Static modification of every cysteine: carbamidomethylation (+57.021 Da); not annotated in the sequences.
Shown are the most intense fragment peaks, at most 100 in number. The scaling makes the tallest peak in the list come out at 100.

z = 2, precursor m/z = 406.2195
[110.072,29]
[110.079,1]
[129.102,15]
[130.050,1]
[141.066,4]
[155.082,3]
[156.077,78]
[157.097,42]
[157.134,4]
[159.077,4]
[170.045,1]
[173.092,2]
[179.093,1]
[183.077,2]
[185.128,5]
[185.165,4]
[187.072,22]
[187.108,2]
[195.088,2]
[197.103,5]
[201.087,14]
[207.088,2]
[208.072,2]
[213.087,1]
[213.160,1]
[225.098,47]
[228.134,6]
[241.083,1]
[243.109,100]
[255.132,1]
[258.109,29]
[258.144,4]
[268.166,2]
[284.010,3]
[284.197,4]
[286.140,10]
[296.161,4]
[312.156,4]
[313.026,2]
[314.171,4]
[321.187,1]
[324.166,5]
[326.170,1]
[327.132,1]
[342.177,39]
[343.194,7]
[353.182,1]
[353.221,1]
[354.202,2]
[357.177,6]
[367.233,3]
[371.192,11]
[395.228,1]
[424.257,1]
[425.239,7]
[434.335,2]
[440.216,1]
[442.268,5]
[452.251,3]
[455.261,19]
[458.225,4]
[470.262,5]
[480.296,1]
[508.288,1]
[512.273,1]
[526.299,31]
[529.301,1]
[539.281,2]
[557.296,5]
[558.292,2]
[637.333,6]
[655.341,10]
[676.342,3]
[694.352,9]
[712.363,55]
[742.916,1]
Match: VGEALVSH
Estimated probability: 0.99
Competing matches: none close
Elemental formula: C35H58N10O12
Calculated mass: 810.4236 Da
Explained intensity: 88%
Backbone bonds with an ion: 7 of 7
Source protein: 2-aminomuconic semialdehyde dehydrogenase (ALDH8A1, Q9H2A2)
Location: 214-221
Ion assignments: 156.08 [y(1)] | 243.11 [y(2)] | 342.18 [y(3)] | 455.26 [y(4)] | 228.13 [y(4)++] | 526.30 [y(5)] | 655.34 [y(6)] | 712.36 [y(7)] | 157.10 [b(2)] | 286.14 [b(3)] | 357.18 [b(4)] | 470.26 [b(5)] | 225.10 [y(2)-H2O] | 324.17 [y(3)-H2O] | 508.29 [y(5)-H2O] | 637.33 [y(6)-H2O] | 694.35 [y(7)-H2O] | 452.25 [b(5)-H2O] | 129.10 [a(2)] | 258.14 [a(3)] | 442.27 [a(5)] | 157.13 [internal-AL-CO] | 159.08 [internal-GE-CO] | 173.09 [internal-EA-CO] | 183.08 [internal-EA-H2O] | 185.13 [internal-AL] | 185.17 [internal-LV-CO] | 187.07 [internal-GE] | 187.11 [internal-VS] | 201.09 [internal-EA] | 213.16 [internal-LV] | 258.11 [internal-GEA] | 284.20 [internal-ALV] | 296.16 [internal-EAL-H2O] | 314.17 [internal-EAL] | 371.19 [internal-GEAL] | 110.07 [immonium H]

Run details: Organism: Homo sapiens. Fragmentation = HCD.